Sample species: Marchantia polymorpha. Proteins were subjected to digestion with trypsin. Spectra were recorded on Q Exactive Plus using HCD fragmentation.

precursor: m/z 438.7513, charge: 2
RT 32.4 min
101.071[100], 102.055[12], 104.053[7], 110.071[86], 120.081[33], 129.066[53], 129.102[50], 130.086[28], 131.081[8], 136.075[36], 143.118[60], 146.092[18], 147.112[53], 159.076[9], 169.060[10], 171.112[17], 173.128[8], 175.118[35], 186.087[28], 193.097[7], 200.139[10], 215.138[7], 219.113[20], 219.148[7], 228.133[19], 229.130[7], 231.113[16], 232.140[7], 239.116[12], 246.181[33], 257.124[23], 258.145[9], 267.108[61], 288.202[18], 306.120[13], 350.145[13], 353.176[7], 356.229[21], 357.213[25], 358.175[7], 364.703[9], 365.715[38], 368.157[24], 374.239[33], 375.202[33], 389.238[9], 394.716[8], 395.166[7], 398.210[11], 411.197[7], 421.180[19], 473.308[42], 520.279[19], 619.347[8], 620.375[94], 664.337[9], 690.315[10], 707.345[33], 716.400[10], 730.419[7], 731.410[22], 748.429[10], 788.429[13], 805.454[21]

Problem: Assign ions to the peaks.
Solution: 147.11 -> y(1), 246.18 -> y(2), 374.24 -> y(3), 473.31 -> y(4), 620.38 -> y(5), 748.43 -> y(6), 805.45 -> y(7), 129.07 -> b(2), 257.12 -> b(3), 129.10 -> y(1)-H2O, 130.09 -> y(1)-NH3, 356.23 -> y(3)-H2O, 357.21 -> y(3)-NH3, 731.41 -> y(6)-NH3, 788.43 -> y(7)-NH3, 394.72 -> y(7)-NH3++, 239.12 -> b(3)-H2O, 101.07 -> a(2), 229.13 -> a(3), 186.09 -> internal GQ, 200.14 -> internal VQ-CO, 228.13 -> internal VQ, 375.20 -> internal QFV, 120.08 -> immonium F

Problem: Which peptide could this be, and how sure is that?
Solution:
1. AGQFVQVK, probability 99%

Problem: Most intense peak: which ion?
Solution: The peak at m/z 101.071 is a(2): the first 2 residues (AG), charge 1+, minus CO.

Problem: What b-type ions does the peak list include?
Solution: b2 and b3.